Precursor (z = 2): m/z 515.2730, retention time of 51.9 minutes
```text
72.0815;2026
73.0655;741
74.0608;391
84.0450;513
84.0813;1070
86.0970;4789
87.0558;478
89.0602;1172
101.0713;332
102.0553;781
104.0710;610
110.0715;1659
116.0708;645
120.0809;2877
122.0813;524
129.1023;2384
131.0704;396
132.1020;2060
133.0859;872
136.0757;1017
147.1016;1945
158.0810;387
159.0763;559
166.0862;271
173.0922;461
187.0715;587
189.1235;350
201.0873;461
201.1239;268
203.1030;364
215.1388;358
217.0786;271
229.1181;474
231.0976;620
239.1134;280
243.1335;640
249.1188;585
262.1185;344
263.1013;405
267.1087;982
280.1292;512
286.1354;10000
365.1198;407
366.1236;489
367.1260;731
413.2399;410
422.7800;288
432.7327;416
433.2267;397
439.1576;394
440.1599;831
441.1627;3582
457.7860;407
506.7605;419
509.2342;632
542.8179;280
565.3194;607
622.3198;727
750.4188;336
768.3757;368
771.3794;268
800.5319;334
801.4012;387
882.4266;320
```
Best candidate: HEIEIKNF, probability 0.99
Mods: none; Elemental formula: C47H72N12O14; Precursor mass error: +2.3 ppm; Backbone bonds with an ion: 5 of 7; Organism: Homo sapiens; Measured neutral mass: 1028.531 Da
Annotation:
imm(E-H2O)	84.0450
imm(K-NH3)	84.0813
imm(L/I)	86.0970
imm(N)	87.0558
imm(E)	102.0553
imm(H)	110.0715
imm(F)	120.0809
y1	166.0862
a2	239.1134
y2-H2O	262.1185
y2-NH3	263.1013
b2	267.1087
y2	280.1292
b7²⁺	432.7327
p-NH3²⁺	506.7605
b4	509.2342
b5	622.3198
b6	750.4188

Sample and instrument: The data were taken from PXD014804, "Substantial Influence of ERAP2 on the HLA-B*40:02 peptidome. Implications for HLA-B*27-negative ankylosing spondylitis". The biological source of the sample is Homo sapiens. Proteolytic digestion was not part of the sample preparation. Acquisition: HCD on Q Exactive.